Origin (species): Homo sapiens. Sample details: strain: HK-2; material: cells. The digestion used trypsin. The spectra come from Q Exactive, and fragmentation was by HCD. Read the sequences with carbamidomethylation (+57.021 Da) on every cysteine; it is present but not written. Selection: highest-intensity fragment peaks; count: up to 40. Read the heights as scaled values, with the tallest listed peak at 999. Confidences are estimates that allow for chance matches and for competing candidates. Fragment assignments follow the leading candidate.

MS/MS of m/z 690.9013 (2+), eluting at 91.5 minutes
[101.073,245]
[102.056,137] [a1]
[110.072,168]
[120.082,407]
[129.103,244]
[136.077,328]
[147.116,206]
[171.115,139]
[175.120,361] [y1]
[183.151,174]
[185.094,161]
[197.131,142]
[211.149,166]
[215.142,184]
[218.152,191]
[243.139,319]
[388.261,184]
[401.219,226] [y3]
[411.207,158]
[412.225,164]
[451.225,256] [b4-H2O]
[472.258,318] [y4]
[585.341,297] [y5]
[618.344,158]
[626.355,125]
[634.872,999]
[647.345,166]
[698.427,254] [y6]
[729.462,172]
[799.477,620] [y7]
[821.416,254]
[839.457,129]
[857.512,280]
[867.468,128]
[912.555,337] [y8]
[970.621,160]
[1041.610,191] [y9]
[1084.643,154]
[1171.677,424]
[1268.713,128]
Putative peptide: EPLEITLLAPER
Match probability: 0.98
Modified residues: none | Intensity explained: 30% | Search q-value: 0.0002 | Source protein: Tenascin (TNC, P24821) | Position in protein: 1662-1673 | Species: Homo sapiens